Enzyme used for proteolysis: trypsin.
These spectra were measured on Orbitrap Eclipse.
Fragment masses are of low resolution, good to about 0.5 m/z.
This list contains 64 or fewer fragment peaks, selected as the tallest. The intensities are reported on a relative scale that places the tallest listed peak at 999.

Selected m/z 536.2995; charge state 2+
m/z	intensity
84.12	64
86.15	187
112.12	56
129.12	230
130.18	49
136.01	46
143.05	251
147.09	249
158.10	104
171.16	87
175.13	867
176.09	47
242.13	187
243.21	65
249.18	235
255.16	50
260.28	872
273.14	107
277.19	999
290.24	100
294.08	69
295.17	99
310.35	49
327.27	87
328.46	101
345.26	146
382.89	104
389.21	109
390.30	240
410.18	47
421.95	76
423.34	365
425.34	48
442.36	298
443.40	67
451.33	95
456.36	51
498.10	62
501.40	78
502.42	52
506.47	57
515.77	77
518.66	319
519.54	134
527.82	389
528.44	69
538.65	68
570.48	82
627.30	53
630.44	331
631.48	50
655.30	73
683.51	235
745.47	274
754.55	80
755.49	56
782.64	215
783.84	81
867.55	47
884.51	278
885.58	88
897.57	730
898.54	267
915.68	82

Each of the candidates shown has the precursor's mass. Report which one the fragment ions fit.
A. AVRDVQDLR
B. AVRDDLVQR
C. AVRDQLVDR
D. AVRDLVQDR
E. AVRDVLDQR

Answer: C

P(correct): 0.99
Fragment assignments:
175.13,y1
897.57,b8
630.44,y5
442.36,b4
884.51,y7-NH3
745.47,y6
898.54,b8 iso1
143.05,a2
683.51,b6
782.64,b7
86.15,imm L/I
389.21,y3
273.14,y2-NH3
158.10,y1-NH3
290.24,y2
451.33,y7++
885.58,y7-NH3 iso1
171.16,b2
327.27,b3
570.48,b5
754.55,a7
443.40,b4 iso1
631.48,y5 iso1
310.35,b3-NH3
425.34,b4-NH3